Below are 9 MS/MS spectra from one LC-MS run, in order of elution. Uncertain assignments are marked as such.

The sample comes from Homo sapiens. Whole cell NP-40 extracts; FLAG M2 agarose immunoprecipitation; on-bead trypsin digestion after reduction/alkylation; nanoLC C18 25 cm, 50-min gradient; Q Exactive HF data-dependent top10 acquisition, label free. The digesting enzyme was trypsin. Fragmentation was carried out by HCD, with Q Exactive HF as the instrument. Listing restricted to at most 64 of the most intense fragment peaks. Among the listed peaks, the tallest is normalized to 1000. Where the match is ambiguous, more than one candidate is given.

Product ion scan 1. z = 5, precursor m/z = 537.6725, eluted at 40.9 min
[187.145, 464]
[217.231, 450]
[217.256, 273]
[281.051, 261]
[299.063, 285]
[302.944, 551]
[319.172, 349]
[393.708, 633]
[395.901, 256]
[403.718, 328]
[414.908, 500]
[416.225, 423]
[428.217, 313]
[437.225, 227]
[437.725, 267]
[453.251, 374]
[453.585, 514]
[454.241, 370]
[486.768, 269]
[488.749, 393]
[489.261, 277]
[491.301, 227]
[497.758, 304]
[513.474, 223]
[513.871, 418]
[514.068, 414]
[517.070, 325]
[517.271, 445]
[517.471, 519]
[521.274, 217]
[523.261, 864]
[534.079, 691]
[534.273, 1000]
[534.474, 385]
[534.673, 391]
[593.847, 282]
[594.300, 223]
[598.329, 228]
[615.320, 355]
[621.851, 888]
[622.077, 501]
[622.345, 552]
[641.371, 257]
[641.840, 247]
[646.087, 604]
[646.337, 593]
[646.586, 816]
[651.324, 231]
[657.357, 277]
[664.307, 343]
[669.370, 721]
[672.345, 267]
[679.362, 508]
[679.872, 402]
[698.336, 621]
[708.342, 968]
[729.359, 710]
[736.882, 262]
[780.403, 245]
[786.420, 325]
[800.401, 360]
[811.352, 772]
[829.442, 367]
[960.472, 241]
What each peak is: y3 = 319.172, y4 = 416.225, y9^2 = 491.301, y11^3 = 395.901, y12^2 = 621.851, y12^3 = 414.908, y13^2 = 679.362, y13^3 = 453.251, y14^2 = 736.882, y15^2 = 780.403, y21^3 = 729.359, b6 = 598.329, b7 = 669.370, b8^2 = 403.718, b9^2 = 454.241, b10^2 = 497.758, b13^2 = 664.307, b10-18^2 = 488.749, a7 = 641.371, precursor-18^5 = 534.079, precursor-17^5 = 534.273, y13^3 iso1 = 453.585, precursor-17^5 iso1 = 534.474, precursor-17^5 iso2 = 534.673
ID: RAPSSVAHTSMSDN(deam)GGFKRPLAPSGR
ID confidence: 0.90

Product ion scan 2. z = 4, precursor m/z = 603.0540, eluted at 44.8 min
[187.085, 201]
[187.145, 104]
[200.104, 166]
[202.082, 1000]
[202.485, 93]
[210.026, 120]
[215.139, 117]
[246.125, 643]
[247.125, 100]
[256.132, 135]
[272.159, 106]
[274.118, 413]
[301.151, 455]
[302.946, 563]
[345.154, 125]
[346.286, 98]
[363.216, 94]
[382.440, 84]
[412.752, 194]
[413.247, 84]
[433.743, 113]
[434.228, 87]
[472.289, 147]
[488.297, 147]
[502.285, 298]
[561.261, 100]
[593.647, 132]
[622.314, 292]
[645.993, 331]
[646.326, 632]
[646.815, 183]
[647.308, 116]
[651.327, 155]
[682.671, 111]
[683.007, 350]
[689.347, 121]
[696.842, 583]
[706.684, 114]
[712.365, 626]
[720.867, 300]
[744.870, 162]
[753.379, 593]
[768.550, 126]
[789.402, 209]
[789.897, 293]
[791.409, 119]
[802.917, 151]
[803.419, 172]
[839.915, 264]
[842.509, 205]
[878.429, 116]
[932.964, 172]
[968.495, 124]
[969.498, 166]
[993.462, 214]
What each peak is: y10^2 = 502.285, y15^2 = 720.867, y16^2 = 789.402, y17^2 = 839.915, y19^2 = 932.964, y19^3 = 622.314, y20^2 = 968.495, y20^3 = 645.993, y22^3 = 712.365, b2 = 274.118, b3 = 345.154, a2 = 246.125, y20^3 iso1 = 646.326, y16^2 iso1 = 789.897
ID: SWAQASVTHGAHGDGGRASSLLSR at M+1
ID confidence: 0.90

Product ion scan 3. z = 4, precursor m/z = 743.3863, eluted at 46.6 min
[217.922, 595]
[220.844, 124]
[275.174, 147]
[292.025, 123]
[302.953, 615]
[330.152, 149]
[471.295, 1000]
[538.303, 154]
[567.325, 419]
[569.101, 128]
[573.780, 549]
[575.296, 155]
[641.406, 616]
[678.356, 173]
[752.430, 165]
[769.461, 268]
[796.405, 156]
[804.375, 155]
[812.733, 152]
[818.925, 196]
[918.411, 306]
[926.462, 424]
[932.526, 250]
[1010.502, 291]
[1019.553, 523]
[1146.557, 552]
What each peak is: y2 = 275.174, y4 = 471.295, y6 = 641.406, y7 = 769.461, y8 = 932.526, y9 = 1019.553, b16^2 = 818.925, b17^3 = 575.296, b18^2 = 926.462, y7-17 = 752.430
ID: IDGPTGQKTKEAQPGQSQVSYQGLPVQK at M+1
ID confidence: 0.75
Alternative assignments: IDGPTGQKTKEAQPGQSQ(deam)VSYQGLPVQK (0.05)

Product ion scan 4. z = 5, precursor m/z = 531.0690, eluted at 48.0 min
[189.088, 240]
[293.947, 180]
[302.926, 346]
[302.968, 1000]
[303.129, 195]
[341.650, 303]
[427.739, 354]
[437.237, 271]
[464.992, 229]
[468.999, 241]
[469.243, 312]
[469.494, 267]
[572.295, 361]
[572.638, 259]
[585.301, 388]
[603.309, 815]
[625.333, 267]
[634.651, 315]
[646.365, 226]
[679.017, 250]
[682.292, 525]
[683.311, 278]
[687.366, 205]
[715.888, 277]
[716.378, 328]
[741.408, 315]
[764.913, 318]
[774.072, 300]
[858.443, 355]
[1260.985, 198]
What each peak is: y5 = 603.309, y11^2 = 715.888, b6 = 682.292, b6^2 = 341.650, b15^3 = 572.295, y5-18 = 585.301
ID: GTHDRDPSEKPPRLQWFEQQAK at M+1
ID confidence: 0.55
Alternative assignments: GTHDRDPSEKPPRLQ(deam)WFEQQAK (0.05)

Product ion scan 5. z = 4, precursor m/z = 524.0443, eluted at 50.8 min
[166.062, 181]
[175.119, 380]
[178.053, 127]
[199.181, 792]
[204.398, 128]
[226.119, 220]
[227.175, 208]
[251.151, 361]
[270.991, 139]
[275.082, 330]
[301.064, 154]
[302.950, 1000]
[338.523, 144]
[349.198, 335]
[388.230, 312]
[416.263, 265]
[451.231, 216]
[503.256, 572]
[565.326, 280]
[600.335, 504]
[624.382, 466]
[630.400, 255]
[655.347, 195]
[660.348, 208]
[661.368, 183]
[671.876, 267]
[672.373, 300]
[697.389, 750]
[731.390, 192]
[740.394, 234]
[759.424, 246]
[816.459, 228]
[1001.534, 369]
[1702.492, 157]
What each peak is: y1 = 175.119, y3 = 388.230, y4 = 503.256, y10^2 = 600.335, y17^3 = 660.348, b2 = 251.151, b4 = 451.231, b4^2 = 226.119, b11^2 = 624.382
ID: IHAEIKNSLKIDNLDVNR at M+1
ID confidence: 0.90

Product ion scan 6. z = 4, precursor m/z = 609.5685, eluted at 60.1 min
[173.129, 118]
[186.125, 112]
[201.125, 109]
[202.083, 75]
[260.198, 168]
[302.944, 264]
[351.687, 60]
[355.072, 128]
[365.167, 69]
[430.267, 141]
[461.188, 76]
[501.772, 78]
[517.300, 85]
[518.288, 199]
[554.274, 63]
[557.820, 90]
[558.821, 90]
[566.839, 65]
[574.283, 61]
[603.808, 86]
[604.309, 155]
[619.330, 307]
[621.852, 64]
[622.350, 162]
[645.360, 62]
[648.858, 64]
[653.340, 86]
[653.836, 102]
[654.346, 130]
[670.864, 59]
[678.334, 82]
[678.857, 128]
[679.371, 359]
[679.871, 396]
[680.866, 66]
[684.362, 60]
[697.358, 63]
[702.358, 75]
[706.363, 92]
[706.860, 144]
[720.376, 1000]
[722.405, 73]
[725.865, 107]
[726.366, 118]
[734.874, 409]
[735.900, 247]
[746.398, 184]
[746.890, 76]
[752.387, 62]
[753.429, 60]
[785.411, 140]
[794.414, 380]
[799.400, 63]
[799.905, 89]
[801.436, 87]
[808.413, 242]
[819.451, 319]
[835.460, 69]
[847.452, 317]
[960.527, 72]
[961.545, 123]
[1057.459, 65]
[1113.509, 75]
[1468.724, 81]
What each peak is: y2 = 260.198, y4 = 518.288, y5 = 619.330, y6 = 720.376, y7 = 819.451, b12^2 = 648.858, b13^2 = 706.363, b14 = 1468.724, b14^2 = 734.874, b15^2 = 808.413, y6-18 = 702.358, y6-18^2 = 351.687, y7-18 = 801.436, b13-18^2 = 697.358, b14-18^2 = 725.865, b14-17^2 = 726.366, b15-18^2 = 799.400, b15-17^2 = 799.905, int. TTEE = 461.188, b13^2 iso1 = 706.860
ID: LGKIVDRIDNDGDGFVTTEELK at M+1
ID confidence: 0.90

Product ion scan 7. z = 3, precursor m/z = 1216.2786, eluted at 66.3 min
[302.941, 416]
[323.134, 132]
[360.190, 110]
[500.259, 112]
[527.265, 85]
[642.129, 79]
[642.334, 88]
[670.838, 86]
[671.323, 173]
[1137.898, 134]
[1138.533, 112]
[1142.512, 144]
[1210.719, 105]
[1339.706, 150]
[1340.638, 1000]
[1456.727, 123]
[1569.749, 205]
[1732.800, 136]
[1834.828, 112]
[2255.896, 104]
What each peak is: y11 = 1142.512, y13 = 1340.638, y15 = 1569.749, y16 = 1732.800, b13 = 1339.706
ID: GISSQPKPPFSVNPVYITYTQPTGPSC(cam)TPSPSPR at M+2
ID confidence: 0.60

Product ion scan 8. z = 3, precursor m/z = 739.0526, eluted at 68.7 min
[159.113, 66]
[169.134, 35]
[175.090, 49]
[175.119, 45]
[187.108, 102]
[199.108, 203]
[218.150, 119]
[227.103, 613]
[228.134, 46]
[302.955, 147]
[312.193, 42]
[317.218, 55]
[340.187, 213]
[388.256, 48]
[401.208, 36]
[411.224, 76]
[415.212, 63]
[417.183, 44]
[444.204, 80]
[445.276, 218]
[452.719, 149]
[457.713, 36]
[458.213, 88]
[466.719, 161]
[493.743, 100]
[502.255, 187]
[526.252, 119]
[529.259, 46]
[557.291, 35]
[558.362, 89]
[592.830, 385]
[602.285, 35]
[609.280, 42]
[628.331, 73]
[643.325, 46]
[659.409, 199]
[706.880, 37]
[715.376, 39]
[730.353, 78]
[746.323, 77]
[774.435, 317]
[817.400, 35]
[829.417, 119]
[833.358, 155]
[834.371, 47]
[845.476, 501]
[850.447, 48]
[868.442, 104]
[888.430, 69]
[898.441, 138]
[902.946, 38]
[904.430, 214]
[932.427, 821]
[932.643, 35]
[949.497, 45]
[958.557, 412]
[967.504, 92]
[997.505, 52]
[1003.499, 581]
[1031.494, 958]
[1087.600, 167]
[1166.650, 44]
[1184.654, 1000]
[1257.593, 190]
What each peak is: y2 = 218.150, y3 = 317.218, y3^2 = 159.113, y4 = 388.256, y5 = 445.276, y6 = 558.362, y7 = 659.409, y8 = 774.435, y9 = 845.476, y10 = 958.557, y11 = 1087.600, y12 = 1184.654, y12^2 = 592.830, b2 = 187.108, b6 = 602.285, b7 = 715.376, b8 = 829.417, b8^2 = 415.212, b9 = 932.427, b9^2 = 466.719, b10 = 1031.494, b12 = 1257.593, y12-18 = 1166.650, b9-18^2 = 457.713, a9 = 904.430, a10 = 1003.499, int. PE-28 = 199.108, int. PE = 227.103, int. LN = 228.134, int. PEI = 340.187, int. PEIA = 411.224, int. PEIAD = 526.252
ID: VSSGRDLNCVPEIADTLGAVAK
ID confidence: 0.99

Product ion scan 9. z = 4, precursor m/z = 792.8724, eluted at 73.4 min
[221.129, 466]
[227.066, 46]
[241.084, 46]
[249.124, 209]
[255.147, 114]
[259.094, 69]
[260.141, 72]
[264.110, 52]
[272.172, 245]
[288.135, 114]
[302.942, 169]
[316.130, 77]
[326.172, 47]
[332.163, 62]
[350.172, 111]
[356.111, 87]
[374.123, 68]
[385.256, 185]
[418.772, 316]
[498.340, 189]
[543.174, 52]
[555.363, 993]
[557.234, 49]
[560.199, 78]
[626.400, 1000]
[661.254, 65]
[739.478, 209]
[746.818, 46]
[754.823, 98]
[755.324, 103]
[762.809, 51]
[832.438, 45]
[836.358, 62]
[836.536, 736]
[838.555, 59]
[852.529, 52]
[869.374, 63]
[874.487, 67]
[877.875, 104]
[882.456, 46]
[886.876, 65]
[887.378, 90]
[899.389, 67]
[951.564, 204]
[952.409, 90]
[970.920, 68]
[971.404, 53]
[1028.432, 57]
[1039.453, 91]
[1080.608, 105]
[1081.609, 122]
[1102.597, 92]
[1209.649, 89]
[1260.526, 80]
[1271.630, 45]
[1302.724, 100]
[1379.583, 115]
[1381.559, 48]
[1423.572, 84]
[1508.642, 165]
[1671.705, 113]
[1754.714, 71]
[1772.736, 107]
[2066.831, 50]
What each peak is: y2 = 272.172, y3 = 385.256, y4 = 498.340, y5 = 555.363, y6 = 626.400, y7 = 739.478, y8 = 836.536, y8^2 = 418.772, y9 = 951.564, y10 = 1080.608, y11 = 1209.649, b2 = 249.124, b3 = 350.172, b9 = 1039.453, b12 = 1379.583, b13 = 1508.642, b13^2 = 754.823, b14 = 1671.705, b14^2 = 836.358, b15 = 1772.736, b15^2 = 886.876, y2-17 = 255.147, b3-18 = 332.163, b15-18^2 = 877.875, b16-18^2 = 970.920, b16-17^2 = 971.404, a2 = 221.129, int. EE-18 = 241.084, int. EE = 259.094, int. TW-28 = 260.141, int. TW = 288.135, int. WE = 316.130, int. DPL = 326.172, int. EED-18 = 356.111, int. EED = 374.123, int. WEED = 560.199, b13^2 iso1 = 755.324, b15^2 iso1 = 887.378, y10 iso1 = 1081.609
ID: TFTMEGERSPNEEYTWEEDPLAGIIPR at M+1
ID confidence: 0.99